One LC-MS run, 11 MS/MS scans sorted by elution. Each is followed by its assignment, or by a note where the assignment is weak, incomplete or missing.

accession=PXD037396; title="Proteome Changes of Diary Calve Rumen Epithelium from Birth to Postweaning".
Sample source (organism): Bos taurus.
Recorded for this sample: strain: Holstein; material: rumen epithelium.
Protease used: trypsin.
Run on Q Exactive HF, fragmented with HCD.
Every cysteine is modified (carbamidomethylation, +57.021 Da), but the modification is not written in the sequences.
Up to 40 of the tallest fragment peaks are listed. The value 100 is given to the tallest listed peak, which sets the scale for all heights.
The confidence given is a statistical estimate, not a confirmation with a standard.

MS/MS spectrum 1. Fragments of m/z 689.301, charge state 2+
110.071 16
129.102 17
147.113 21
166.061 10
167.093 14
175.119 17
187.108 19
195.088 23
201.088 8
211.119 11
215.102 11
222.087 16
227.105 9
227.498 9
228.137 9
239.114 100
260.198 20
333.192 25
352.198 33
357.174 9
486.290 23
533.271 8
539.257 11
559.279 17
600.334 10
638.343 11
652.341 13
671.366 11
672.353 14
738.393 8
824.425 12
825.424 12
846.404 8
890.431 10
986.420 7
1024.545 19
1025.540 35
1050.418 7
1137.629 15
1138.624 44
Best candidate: DVLCM[+15.9949]GHAEMAK
Confidence in the match: 0.55
Runners-up: DVLCMGHAEM[+15.9949]AK, 0.35
Protein: 6-phosphogluconate dehydrogenase, decarboxylating (PGD, A0A3S5ZPM3); Species: Bos taurus
Assignments (first sequence):
110.071 16 imm. H
129.102 17 y1-H2O
147.113 21 y1
166.061 10 ?
167.093 14 ?
175.119 17 ?
187.108 19 a2
195.088 23 ?
201.088 8 ?
211.119 11 ?
215.102 11 b2
222.087 16 ?
227.105 9 ?
227.498 9 ?
228.137 9 ?
239.114 100 ?
260.198 20 ?
333.192 25 ?
352.198 33 ?
357.174 9 ?
486.290 23 ?
533.271 8 ?
539.257 11 ?
559.279 17 ?
600.334 10 ?
638.343 11 ?
652.341 13 ?
671.366 11 ?
672.353 14 ?
738.393 8 ?
824.425 12 ?
825.424 12 ?
846.404 8 ?
890.431 10 ?
986.420 7 y9-CH4SO
1024.545 19 ?
1025.540 35 ?
1050.418 7 y9
1137.629 15 ?
1138.624 44 ?

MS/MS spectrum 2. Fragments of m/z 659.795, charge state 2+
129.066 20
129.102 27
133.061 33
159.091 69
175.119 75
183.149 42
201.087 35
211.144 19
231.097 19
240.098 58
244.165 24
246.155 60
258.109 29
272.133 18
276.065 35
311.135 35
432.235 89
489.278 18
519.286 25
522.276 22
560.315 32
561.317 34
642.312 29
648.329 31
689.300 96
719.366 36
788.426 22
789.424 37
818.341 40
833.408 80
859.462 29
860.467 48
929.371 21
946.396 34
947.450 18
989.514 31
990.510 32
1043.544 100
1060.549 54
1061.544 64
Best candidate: VSWQEPQCER
Confidence in the match: 0.90
Bonds covered: 4 of 9; Protein: Integrin beta (ITGB4, E1B864); Species: Bos taurus
Assignments:
129.066 20 ?
129.102 27 ?
133.061 33 ?
159.091 69 imm. W
175.119 75 y1
183.149 42 ?
201.087 35 ?
211.144 19 ?
231.097 19 ?
240.098 58 ?
244.165 24 ?
246.155 60 ?
258.109 29 ?
272.133 18 ?
276.065 35 ?
311.135 35 ?
432.235 89 ?
489.278 18 ?
519.286 25 ?
522.276 22 ?
560.315 32 ?
561.317 34 ?
642.312 29 ?
648.329 31 ?
689.300 96 y5
719.366 36 ?
788.426 22 ?
789.424 37 ?
818.341 40 y6
833.408 80 ?
859.462 29 ?
860.467 48 ?
929.371 21 y7-NH3
946.396 34 y7
947.450 18 ?
989.514 31 ?
990.510 32 ?
1043.544 100 ?
1060.549 54 ?
1061.544 64 ?
Further peaks fit a co-eluting peptide: DCPLNAEAVSSR/2 at m/z 659.81, with b2 276.065, y5 519.286, y6 648.329, y7 719.366, y8 833.408, y10 1043.544

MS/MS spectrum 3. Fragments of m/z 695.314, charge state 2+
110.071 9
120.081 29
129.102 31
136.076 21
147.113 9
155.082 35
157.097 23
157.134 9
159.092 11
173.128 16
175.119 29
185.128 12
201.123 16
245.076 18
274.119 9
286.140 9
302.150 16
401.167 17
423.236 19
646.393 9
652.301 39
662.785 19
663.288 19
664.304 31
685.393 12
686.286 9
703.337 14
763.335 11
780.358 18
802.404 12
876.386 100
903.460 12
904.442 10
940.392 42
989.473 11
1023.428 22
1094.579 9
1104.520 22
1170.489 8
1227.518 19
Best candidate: GVEDIPDYYYR
Confidence in the match: 0.99
Bonds covered: 6 of 10
Assignments:
110.071 9 ?
120.081 29 ?
129.102 31 a2
136.076 21 imm. Y
147.113 9 ?
155.082 35 ?
157.097 23 b2
157.134 9 ?
159.092 11 ?
173.128 16 ?
175.119 29 y1
185.128 12 ?
201.123 16 ?
245.076 18 ?
274.119 9 ?
286.140 9 b3
302.150 16 ?
401.167 17 b4
423.236 19 ?
646.393 9 ?
652.301 39 ?
662.785 19 ?
663.288 19 ?
664.304 31 y4
685.393 12 ?
686.286 9 ?
703.337 14 ?
763.335 11 ?
780.358 18 ?
802.404 12 ?
876.386 100 y6
903.460 12 ?
904.442 10 ?
940.392 42 ?
989.473 11 y7
1023.428 22 ?
1094.579 9 ?
1104.520 22 ?
1170.489 8 ?
1227.518 19 ?

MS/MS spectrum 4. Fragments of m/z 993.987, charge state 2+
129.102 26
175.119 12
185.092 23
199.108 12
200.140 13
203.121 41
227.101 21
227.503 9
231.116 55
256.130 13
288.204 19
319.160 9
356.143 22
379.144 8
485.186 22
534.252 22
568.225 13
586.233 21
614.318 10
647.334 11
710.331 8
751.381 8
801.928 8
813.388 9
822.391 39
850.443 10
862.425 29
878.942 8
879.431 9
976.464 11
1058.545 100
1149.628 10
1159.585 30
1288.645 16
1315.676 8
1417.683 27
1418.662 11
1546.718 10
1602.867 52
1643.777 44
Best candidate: VMLPEEETPVSQLSQGDK
Confidence in the match: 0.99
Bonds covered: 11 of 17; Protein: Crystallin beta-gamma domain containing 1 (CRYBG1, A0A3Q1MCW7); Species: Bos taurus
Assignments:
129.102 26 y1-H2O
175.119 12 ?
185.092 23 ?
199.108 12 int. TP
200.140 13 ?
203.121 41 a2
227.101 21 int. PE
227.503 9 ?
231.116 55 b2
256.130 13 ?
288.204 19 ?
319.160 9 y3
356.143 22 int. PEE
379.144 8 ?
485.186 22 int. PEEE
534.252 22 y5
568.225 13 ?
586.233 21 int. PEEET
614.318 10 ?
647.334 11 y6
710.331 8 ?
751.381 8 ?
801.928 8 ?
813.388 9 y15-H2O^2
822.391 39 y15^2
850.443 10 ?
862.425 29 y8
878.942 8 y16^2
879.431 9 ?
976.464 11 ?
1058.545 100 y10
1149.628 10 ?
1159.585 30 y11
1288.645 16 y12
1315.676 8 ?
1417.683 27 y13
1418.662 11 ?
1546.718 10 y14
1602.867 52 ?
1643.777 44 y15

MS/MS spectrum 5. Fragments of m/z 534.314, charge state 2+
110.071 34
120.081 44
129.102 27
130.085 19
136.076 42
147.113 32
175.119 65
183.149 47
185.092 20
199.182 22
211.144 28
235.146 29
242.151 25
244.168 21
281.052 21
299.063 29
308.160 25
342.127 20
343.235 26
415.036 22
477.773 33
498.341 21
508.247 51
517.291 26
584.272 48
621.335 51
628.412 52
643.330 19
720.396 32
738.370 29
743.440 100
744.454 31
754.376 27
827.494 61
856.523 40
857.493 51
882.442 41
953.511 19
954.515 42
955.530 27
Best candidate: NPLDGAVLLR
Confidence in the match: 0.90
Bonds covered: 4 of 9; Protein: Nectin-4 (NECTIN4, Q5E9Z9); Species: Bos taurus
Assignments:
110.071 34 ?
120.081 44 ?
129.102 27 ?
130.085 19 ?
136.076 42 ?
147.113 32 ?
175.119 65 y1
183.149 47 ?
185.092 20 ?
199.182 22 ?
211.144 28 ?
235.146 29 ?
242.151 25 ?
244.168 21 ?
281.052 21 ?
299.063 29 ?
308.160 25 b3-NH3
342.127 20 ?
343.235 26 ?
415.036 22 ?
477.773 33 ?
498.341 21 ?
508.247 51 ?
517.291 26 ?
584.272 48 ?
621.335 51 ?
628.412 52 y6
643.330 19 ?
720.396 32 ?
738.370 29 ?
743.440 100 y7
744.454 31 ?
754.376 27 ?
827.494 61 ?
856.523 40 y8
857.493 51 ?
882.442 41 ?
953.511 19 ?
954.515 42 ?
955.530 27 ?

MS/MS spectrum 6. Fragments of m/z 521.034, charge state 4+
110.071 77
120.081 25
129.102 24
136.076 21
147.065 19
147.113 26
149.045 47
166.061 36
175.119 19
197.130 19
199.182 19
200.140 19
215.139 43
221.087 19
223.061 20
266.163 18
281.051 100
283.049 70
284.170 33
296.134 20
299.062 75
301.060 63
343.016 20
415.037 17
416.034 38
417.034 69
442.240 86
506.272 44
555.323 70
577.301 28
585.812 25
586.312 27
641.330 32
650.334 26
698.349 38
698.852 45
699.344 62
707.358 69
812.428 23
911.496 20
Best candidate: ELGDKDFRPLQNLLSAHK
Confidence in the match: 0.90
Bonds covered: 7 of 17; Protein: Gasdermin C (GSDMC, Q2KJ26); Species: Bos taurus
Assignments:
110.071 77 imm. H
120.081 25 imm. F
129.102 24 y1-H2O
136.076 21 ?
147.065 19 ?
147.113 26 y1
149.045 47 ?
166.061 36 ?
175.119 19 ?
197.130 19 ?
199.182 19 ?
200.140 19 ?
215.139 43 a2
221.087 19 ?
223.061 20 ?
266.163 18 y2-H2O
281.051 100 ?
283.049 70 ?
284.170 33 y2
296.134 20 int. SAH
299.062 75 ?
301.060 63 ?
343.016 20 ?
415.037 17 ?
416.034 38 ?
417.034 69 ?
442.240 86 y4
506.272 44 ?
555.323 70 y5
577.301 28 b10-H2O^2
585.812 25 ?
586.312 27 b10^2
641.330 32 b11-H2O^2
650.334 26 b11^2
698.349 38 b12-H2O^2
698.852 45 b12-NH3^2
699.344 62 ?
707.358 69 b12^2
812.428 23 ?
911.496 20 y16-NH3^2

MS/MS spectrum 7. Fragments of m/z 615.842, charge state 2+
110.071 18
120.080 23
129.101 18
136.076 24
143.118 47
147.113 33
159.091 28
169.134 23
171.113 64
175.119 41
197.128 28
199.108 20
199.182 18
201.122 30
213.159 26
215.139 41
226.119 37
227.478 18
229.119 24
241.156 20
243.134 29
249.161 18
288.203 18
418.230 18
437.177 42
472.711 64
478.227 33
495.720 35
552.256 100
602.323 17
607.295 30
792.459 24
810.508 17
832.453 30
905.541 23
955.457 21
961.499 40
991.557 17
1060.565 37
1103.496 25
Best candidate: AVVEEMQALLK
Confidence in the match: 0.90
Bonds covered: 4 of 10; Protein: Transducin beta-like protein 2 (TBL2, Q0P5H6); Species: Bos taurus
Assignments:
110.071 18 ?
120.080 23 ?
129.101 18 y1-H2O
136.076 24 ?
143.118 47 a2
147.113 33 y1
159.091 28 ?
169.134 23 ?
171.113 64 b2
175.119 41 ?
197.128 28 ?
199.108 20 ?
199.182 18 ?
201.122 30 ?
213.159 26 ?
215.139 41 ?
226.119 37 ?
227.478 18 ?
229.119 24 ?
241.156 20 ?
243.134 29 ?
249.161 18 ?
288.203 18 ?
418.230 18 ?
437.177 42 ?
472.711 64 ?
478.227 33 ?
495.720 35 ?
552.256 100 ?
602.323 17 ?
607.295 30 ?
792.459 24 ?
810.508 17 ?
832.453 30 y7
905.541 23 ?
955.457 21 ?
961.499 40 y8
991.557 17 ?
1060.565 37 y9
1103.496 25 ?

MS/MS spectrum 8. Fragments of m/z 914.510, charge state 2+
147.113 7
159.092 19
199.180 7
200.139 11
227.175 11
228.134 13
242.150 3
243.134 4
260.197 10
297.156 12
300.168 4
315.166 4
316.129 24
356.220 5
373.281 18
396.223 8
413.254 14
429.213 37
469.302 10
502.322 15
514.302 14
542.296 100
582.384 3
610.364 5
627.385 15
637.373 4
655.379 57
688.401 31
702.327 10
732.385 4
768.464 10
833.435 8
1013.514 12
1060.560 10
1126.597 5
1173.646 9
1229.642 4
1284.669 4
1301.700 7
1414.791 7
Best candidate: NLSVLQLNITNTQEIK
Confidence in the match: 0.99
Bonds covered: 10 of 15; Protein: 17-beta hydroxysteroid dehydrogenase 2 (HSD17B2, Q0PHW6); Species: Bos taurus
Assignments:
147.113 7 y1
159.092 19 ?
199.180 7 ?
200.139 11 a2
227.175 11 ?
228.134 13 b2
242.150 3 ?
243.134 4 ?
260.197 10 y2
297.156 12 b3-H2O
300.168 4 ?
315.166 4 b3
316.129 24 ?
356.220 5 ?
373.281 18 ?
396.223 8 b4-H2O
413.254 14 ?
429.213 37 ?
469.302 10 ?
502.322 15 ?
514.302 14 ?
542.296 100 ?
582.384 3 ?
610.364 5 ?
627.385 15 a6
637.373 4 b6-H2O
655.379 57 b6
688.401 31 ?
702.327 10 ?
732.385 4 y6
768.464 10 b7
833.435 8 y7
1013.514 12 ?
1060.560 10 y9
1126.597 5 ?
1173.646 9 y10
1229.642 4 ?
1284.669 4 y11-NH3
1301.700 7 y11
1414.791 7 y12

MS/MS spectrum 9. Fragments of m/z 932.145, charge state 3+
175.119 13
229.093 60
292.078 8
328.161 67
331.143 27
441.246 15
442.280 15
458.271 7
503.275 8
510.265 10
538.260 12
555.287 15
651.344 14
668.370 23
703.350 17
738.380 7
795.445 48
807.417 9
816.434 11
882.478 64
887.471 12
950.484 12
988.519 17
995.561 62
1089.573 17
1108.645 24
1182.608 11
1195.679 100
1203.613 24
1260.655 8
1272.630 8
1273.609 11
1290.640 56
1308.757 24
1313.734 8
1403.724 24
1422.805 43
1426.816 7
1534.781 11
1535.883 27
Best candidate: LGLEVGRPEGSSPGPTGDSLTLELWAR
Confidence in the match: 0.60
Assignments:
175.119 13 y1
229.093 60 ?
292.078 8 ?
328.161 67 ?
331.143 27 ?
441.246 15 ?
442.280 15 ?
458.271 7 ?
503.275 8 ?
510.265 10 ?
538.260 12 ?
555.287 15 ?
651.344 14 ?
668.370 23 ?
703.350 17 ?
738.380 7 ?
795.445 48 ?
807.417 9 ?
816.434 11 ?
882.478 64 ?
887.471 12 ?
950.484 12 ?
988.519 17 ?
995.561 62 ?
1089.573 17 ?
1108.645 24 ?
1182.608 11 b12
1195.679 100 ?
1203.613 24 ?
1260.655 8 y11
1272.630 8 ?
1273.609 11 ?
1290.640 56 ?
1308.757 24 ?
1313.734 8 ?
1403.724 24 ?
1422.805 43 ?
1426.816 7 ?
1534.781 11 b16
1535.883 27 ?
Further peaks fit a co-eluting peptide: NNVLNISILSPANAPIGR/2 at m/z 932.03, with b2 229.093, b3 328.161, b4 441.246, b5 555.287, b6 668.370, y8 795.445, y9 882.478, y10 995.561, y11 1108.645, y12 1195.679, y13 1308.757, y14 1422.805, y15 1535.883

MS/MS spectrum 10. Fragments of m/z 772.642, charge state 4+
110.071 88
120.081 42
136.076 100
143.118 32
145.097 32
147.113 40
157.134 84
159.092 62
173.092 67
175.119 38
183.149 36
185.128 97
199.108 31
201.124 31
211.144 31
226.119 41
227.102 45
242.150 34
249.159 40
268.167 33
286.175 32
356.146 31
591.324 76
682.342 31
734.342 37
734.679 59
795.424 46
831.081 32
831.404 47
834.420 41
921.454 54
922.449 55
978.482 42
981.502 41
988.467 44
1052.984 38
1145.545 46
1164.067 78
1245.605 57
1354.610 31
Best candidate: IATAAGLYGSNLLEHTEIDHWLEFSATK
Confidence in the match: 0.90
Bonds covered: 9 of 27; Protein: Bifunctional glutamate/proline--tRNA ligase (EPRS1, A0AAA9TMZ2); Species: Bos taurus
Assignments:
110.071 88 imm. H
120.081 42 imm. F
136.076 100 imm. Y
143.118 32 ?
145.097 32 int. AT-CO
147.113 40 y1
157.134 84 a2
159.092 62 imm. W
173.092 67 int. AT
175.119 38 ?
183.149 36 ?
185.128 97 b2
199.108 31 ?
201.124 31 ?
211.144 31 ?
226.119 41 ?
227.102 45 ?
242.150 34 int. AGL
249.159 40 ?
268.167 33 b3-H2O
286.175 32 b3
356.146 31 ?
591.324 76 ?
682.342 31 y6
734.342 37 ?
734.679 59 ?
795.424 46 y7
831.081 32 ?
831.404 47 ?
834.420 41 ?
921.454 54 ?
922.449 55 ?
978.482 42 y16^2
981.502 41 y8
988.467 44 ?
1052.984 38 ?
1145.545 46 ?
1164.067 78 y20^2
1245.605 57 y21^2
1354.610 31 ?
Further peaks fit a co-eluting peptide: LPEEWSQWLSHSGWPGYVR/3 at m/z 772.04, with y1 175.119, b2 211.144, y5 591.324, y7 834.420, y8 921.454, y10 1145.545

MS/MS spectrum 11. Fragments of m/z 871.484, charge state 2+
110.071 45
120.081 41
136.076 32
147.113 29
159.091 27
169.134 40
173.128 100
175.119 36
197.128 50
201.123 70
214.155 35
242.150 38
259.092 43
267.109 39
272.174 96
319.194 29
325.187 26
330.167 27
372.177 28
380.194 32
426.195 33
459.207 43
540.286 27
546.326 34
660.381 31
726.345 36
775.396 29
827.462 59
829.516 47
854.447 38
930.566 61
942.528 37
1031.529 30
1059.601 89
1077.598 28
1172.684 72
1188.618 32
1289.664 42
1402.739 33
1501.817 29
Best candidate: QIVLTGILEQVVNCR
Confidence in the match: 0.60
Assignments:
110.071 45 ?
120.081 41 ?
136.076 32 ?
147.113 29 ?
159.091 27 ?
169.134 40 ?
173.128 100 ?
175.119 36 y1
197.128 50 ?
201.123 70 ?
214.155 35 a2
242.150 38 b2
259.092 43 ?
267.109 39 ?
272.174 96 ?
319.194 29 ?
325.187 26 ?
330.167 27 ?
372.177 28 ?
380.194 32 ?
426.195 33 ?
459.207 43 ?
540.286 27 ?
546.326 34 ?
660.381 31 ?
726.345 36 ?
775.396 29 y6
827.462 59 ?
829.516 47 ?
854.447 38 ?
930.566 61 ?
942.528 37 ?
1031.529 30 ?
1059.601 89 ?
1077.598 28 ?
1172.684 72 ?
1188.618 32 ?
1289.664 42 ?
1402.739 33 ?
1501.817 29 ?